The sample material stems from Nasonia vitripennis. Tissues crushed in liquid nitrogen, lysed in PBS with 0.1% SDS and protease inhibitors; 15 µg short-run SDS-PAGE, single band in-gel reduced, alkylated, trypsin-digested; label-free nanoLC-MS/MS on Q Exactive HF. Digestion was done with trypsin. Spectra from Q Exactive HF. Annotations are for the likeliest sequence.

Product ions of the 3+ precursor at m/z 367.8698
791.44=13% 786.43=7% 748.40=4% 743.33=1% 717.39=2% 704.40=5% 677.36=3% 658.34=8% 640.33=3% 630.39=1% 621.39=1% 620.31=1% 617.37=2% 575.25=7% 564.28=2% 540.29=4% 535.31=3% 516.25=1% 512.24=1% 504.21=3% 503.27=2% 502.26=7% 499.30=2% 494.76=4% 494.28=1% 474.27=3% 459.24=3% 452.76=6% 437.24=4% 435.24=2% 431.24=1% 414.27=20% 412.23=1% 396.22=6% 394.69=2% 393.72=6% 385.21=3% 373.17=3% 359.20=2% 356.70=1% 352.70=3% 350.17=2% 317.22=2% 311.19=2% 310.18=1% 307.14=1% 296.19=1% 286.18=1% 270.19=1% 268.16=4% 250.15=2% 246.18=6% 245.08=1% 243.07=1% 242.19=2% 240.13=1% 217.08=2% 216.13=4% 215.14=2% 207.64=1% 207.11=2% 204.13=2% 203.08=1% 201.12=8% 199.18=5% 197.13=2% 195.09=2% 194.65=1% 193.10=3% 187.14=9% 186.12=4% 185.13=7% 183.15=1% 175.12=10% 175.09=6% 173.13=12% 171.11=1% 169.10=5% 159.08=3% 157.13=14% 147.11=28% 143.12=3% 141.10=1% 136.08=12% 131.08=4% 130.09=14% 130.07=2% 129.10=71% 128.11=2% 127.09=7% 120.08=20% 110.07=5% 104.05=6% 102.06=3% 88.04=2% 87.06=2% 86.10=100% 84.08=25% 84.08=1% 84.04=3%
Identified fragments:
84.04 → imm. E-H2O
84.08 → imm. K-NH3
86.10 → imm. L/I
88.04 → imm. D
102.06 → imm. E
104.05 → imm. M
129.10 → y1-H2O
130.09 → y1-NH3
147.11 → y1
157.13 → a2
185.13 → b2
207.64 → y4^2+
246.18 → y2
268.16 → int PAV
317.22 → y3
373.17 → int KED
385.21 → y7-NH3^2+
393.72 → y7^2+
414.27 → y4
459.24 → y8^2+
494.76 → y9^2+
504.21 → int MKED
640.33 → y6-H2O
658.34 → y6
786.43 → y7
Likeliest peptide: LAMKEDPAVK
Certainty: high, 99%
Modifications: none; Formula: C48H84N12O15S; Theoretical neutral mass: 1100.5900 Da; Precursor mass error: -2.2 ppm; Cleavages seen: 8 of 9; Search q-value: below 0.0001; Order not shown by the fragments: E5-D6